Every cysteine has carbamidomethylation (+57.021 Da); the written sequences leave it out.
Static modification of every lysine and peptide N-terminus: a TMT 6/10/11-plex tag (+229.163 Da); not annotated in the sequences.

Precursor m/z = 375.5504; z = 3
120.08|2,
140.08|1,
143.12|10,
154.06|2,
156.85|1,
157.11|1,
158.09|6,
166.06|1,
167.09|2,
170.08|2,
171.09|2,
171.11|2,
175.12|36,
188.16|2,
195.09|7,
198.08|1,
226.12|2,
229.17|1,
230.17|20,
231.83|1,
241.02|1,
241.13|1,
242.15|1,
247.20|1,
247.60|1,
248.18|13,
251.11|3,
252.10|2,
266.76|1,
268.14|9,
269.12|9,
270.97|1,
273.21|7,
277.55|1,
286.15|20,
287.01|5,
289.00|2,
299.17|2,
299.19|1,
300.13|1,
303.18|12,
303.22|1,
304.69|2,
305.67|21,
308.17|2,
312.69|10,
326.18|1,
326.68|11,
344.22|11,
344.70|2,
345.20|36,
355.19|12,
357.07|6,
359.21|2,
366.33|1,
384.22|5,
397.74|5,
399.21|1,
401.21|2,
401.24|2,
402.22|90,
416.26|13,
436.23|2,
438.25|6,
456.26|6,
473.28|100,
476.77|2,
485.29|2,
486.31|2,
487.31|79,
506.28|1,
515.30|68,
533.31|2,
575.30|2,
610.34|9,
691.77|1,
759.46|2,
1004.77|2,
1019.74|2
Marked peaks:
175.12  y1
303.18  y2
416.26  y3
473.28  y4
610.34  y5
305.67  y5++
345.20  b1
402.22  b2
515.30  b3
326.68  b4++
355.19  b5++
157.11  y1-H2O
158.09  y1-NH3
286.15  y2-NH3
456.26  y4-NH3
487.31  a3
143.12  int. GL-CO
167.09  int. HG-CO
171.11  int. GL
195.09  int. HG
242.15  int. IQ
299.17  int. GIQ
308.17  int. GLH
436.23  int. HGIQ
230.17  tag ion
Proposed peptide: DGLHGIQR
Match probability: 0.99
Matched intensity: 79%
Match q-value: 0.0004
Protein match: Laminin subunit alpha-3 (LAMA3, Q16787)
Species: Homo sapiens
Observed mass: 1123.629 Da
Stretches of unproven order: none

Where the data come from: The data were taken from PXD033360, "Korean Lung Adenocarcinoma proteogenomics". Source species: Homo sapiens. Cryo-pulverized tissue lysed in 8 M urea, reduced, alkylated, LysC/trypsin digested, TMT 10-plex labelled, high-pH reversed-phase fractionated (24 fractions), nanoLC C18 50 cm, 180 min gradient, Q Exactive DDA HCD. Experimental condition: material: lung tissue; clinical group: never-smoker lung adenocarcinoma without EGFR or ALK alteration; extract: tryptic peptides, high-pH reversed-phase fraction, global proteome; fraction: 5. The sample was digested using trypsin. Acquisition: HCD on Q Exactive.